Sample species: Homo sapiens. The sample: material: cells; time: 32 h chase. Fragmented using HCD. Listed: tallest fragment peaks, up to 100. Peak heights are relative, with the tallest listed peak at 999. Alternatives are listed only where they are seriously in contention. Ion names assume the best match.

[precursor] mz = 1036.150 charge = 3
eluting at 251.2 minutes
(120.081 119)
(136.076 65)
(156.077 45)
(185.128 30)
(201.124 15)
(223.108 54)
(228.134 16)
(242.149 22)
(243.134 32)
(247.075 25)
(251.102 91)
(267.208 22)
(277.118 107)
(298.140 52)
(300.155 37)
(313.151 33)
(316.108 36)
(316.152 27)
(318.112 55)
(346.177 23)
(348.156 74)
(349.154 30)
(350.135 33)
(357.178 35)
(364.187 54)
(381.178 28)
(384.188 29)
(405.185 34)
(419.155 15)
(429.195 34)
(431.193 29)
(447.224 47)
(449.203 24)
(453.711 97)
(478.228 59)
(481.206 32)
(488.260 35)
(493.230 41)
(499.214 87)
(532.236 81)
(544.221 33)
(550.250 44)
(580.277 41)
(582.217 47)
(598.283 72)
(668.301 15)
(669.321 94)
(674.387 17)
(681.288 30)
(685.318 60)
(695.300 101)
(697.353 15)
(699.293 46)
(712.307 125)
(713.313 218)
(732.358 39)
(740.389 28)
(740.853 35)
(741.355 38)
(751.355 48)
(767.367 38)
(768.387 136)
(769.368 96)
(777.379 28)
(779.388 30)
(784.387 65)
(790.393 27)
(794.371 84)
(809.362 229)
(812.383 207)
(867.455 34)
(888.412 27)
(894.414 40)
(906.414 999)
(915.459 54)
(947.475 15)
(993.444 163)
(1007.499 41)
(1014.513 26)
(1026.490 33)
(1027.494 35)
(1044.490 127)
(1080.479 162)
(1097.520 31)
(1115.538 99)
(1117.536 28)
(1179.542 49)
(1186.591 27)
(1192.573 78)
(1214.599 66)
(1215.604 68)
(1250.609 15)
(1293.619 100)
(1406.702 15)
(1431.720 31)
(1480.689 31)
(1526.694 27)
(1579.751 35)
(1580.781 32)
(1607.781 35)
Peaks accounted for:
- 906.414: y8
- 809.362: y7
- 713.313: b6
- 812.383: b7
- 993.444: y9
- 1080.479: y10
- 712.307: y6
- 120.081: immonium F
- 277.118: FE internal
- 695.300: b6-H2O
- 453.711: y8²⁺
- 251.102: b2
- 499.214: PSQAD internal
- 794.371: b7-H2O
- 532.236: b5-H2O
- 348.156: FEA internal
- 598.283: PSQADV internal
- 136.076: immonium Y
- 784.387: a7
- 685.318: a6
- 478.228: PPPAD internal
- 364.187: b3
- 223.108: a2
- 1179.542: y11
- 447.224: YVPS internal
- 156.077: y1
- 550.250: b5
- 493.230: b4
- 300.155: IEG internal
- 316.108: y2
- 1579.751: b15
- 357.178: ADVA internal
- 429.195: y3
- 405.185: y7²⁺
- 544.221: y4
- 313.151: PSQ internal
- 350.135: EGY internal
- 243.134: IE internal
- 1480.689: b14
- 384.188: PSQA internal
- 381.178: PPAD internal
- 1526.694: y14
- 888.412: y8-H2O
- 449.203: EGYV internal
- 346.177: b3-H2O
Call: SYIEGYVPSQADVAVFEAVSSPPPADLC[+57.0215]H selected as M+1
Confidence: high, 90%
Other candidates: none close
Modified residues: carbamidomethylation on C28
Elemental formula: C139H205N33O46S
Cleavages seen: 18 of 28
Protein match: Elongation factor 1-beta (EEF1B2, P24534)
Measured neutral mass: 3105.428 Da (M+1 peak)
Residues the ladder does not order: S1-Y2, P8-A14, F16-A18, P24-A25